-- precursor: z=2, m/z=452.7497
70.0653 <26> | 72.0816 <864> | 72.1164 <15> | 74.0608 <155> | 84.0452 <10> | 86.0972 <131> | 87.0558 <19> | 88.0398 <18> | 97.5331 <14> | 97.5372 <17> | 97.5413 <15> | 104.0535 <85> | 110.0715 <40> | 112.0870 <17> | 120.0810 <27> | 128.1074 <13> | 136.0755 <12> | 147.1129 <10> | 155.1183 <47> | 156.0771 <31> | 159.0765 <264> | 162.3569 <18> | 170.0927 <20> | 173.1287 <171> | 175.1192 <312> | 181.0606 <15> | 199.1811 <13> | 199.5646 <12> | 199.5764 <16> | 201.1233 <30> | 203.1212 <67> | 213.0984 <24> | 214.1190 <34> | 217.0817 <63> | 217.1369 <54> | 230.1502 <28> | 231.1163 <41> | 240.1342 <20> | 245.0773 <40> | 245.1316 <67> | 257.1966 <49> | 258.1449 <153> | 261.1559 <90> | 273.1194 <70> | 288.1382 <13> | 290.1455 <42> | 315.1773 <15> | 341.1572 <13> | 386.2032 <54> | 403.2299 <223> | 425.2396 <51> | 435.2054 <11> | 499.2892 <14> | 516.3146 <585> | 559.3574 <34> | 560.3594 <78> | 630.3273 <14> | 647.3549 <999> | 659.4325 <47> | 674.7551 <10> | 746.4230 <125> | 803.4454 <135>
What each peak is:
647.3549  y5
72.0816  imm. V
516.3146  y4
175.1192  y1
159.0765  b2
403.2299  y3
74.0608  a1
258.1449  b3
803.4454  y7
86.0972  imm. L/I
746.4230  y6
104.0535  imm. M
273.1194  y2-NH3
203.1212  internal VM-CO
245.1316  internal ML
386.2032  y3-NH3
217.1369  internal ML-CO
290.1455  y2
231.1163  internal VM
230.1502  a3
240.1342  b3-H2O
88.0398  imm. D
112.0870  imm. R-NH3
315.1773  y5-H2O(2+)
630.3273  y5-NH3
499.2892  y4-NH3
288.1382  internal GVM
Putative peptide: TGVMLIDR (prob. 99%)
Mods: none | Molecular formula: C38H69N11O12S | Monoisotopic mass: 903.4848 Da | Mass error: +0.1 ppm | Protein: Ferritin (ftnA, A0A0B7GY71) | Position in protein: 148-155 | Precursor neutral mass: 903.485 Da

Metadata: Sample details: organism: Treponema phagedenis; material: cell pellet. Peptides were produced with trypsin as the protease. Data acquired on Q Exactive.